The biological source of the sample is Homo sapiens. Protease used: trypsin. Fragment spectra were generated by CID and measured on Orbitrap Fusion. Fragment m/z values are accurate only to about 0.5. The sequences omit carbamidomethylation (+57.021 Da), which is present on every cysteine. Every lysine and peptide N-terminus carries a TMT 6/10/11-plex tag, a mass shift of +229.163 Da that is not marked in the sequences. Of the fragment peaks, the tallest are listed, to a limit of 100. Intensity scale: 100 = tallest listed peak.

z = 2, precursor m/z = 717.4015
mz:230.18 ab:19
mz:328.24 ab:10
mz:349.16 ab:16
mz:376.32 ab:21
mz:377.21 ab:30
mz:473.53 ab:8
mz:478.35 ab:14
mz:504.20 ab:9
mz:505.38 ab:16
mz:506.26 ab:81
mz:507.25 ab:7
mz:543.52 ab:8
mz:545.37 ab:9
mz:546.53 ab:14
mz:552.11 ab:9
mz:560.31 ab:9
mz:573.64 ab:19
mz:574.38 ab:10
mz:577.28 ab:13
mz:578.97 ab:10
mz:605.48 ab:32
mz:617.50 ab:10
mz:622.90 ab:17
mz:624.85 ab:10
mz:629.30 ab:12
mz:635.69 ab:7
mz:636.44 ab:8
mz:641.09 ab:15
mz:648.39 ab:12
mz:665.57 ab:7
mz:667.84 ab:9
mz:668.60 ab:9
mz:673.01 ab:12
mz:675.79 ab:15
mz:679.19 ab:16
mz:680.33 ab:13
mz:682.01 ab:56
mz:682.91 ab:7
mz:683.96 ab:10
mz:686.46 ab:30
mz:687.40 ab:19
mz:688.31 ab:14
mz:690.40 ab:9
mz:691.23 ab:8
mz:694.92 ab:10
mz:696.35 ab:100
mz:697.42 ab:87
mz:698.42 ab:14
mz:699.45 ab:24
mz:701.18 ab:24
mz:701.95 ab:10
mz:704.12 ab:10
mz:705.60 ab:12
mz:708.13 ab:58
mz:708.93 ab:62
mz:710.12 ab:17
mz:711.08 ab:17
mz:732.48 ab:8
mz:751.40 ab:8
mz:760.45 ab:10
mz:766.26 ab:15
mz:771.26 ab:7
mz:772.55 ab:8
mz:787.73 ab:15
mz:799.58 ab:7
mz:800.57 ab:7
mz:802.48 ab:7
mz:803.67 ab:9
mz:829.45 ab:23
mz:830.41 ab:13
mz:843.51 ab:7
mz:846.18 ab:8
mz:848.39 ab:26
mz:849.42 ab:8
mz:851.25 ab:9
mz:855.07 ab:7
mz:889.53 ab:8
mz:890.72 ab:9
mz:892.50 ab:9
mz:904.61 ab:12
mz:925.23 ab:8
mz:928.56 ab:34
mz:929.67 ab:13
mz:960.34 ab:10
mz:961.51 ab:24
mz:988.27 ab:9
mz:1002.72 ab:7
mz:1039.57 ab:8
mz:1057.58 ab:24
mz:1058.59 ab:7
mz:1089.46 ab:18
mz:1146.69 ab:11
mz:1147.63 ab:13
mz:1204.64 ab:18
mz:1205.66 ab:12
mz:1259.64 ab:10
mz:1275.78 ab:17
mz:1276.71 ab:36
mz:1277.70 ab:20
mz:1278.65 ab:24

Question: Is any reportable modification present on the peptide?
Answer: Nope.

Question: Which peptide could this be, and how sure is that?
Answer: FEVDQLQGLR (confidence 99%)

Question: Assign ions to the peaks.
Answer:
506.26: b2
708.13: precursor-H2O++
928.56: y8
605.48: b3
377.21: b1
848.39: b5
961.51: b6
1057.58: y9
829.45: y7
349.16: a1
478.35: a2
929.67: y8 13C
577.28: a3
1146.69: b8
1259.64: b9
849.42: b5 13C
1039.57: y9-H2O
507.25: b2 13C
1058.59: y9 13C

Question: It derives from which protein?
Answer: Protein ITPRID2 (ITPRID2, P28290), residues 999 to 1008.

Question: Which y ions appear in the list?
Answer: y7, y8 and y9.